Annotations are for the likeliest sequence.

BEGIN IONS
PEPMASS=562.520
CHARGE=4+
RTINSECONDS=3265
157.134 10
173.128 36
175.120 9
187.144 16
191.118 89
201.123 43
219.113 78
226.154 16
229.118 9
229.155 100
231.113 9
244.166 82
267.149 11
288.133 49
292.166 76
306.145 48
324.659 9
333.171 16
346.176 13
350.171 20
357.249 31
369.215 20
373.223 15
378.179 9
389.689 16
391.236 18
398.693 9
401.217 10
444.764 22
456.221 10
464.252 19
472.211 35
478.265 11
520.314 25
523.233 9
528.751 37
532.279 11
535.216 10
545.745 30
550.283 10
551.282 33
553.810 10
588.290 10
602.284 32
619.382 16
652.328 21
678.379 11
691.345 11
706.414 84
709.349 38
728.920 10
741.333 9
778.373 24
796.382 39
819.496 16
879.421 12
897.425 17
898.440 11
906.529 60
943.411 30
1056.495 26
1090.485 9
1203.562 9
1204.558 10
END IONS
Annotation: 244.166 y2, 464.252 y4, 551.282 y5, 652.328 y6, 709.349 y7, 796.382 y8, 398.693 y8^2, 897.425 y9, 741.333 b6, 943.411 b8, 472.211 b8^2, 1056.495 b9, 528.751 b9^2, 1203.562 b10, 602.284 b10^2, 226.154 y2-H2O, 691.345 y7-H2O, 346.176 y7-H2O^2, 778.373 y8-H2O, 389.689 y8-H2O^2, 879.421 y9-H2O, 1204.558 b10 iso1
ID: TKHNEMMAIFFTSGTSGYPK, 99%
Modified residues: none; Elemental formula: C100H151N25O30S2; Theoretical neutral mass: 2246.0500 Da; Bonds covered: 11 of 19; Taxon: Bos taurus; Neutral mass: 2246.051 Da

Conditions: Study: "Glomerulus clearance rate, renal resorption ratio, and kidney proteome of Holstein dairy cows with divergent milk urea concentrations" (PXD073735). Origin (species): Bos taurus. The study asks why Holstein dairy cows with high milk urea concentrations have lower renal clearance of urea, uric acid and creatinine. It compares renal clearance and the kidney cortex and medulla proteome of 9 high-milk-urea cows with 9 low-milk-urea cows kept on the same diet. The sample: strain: German Holstein; material: kidney cortex and medulla; medium: total mixed ration, 15% crude protein. The protease used was trypsin. The data come from Q Exactive HF.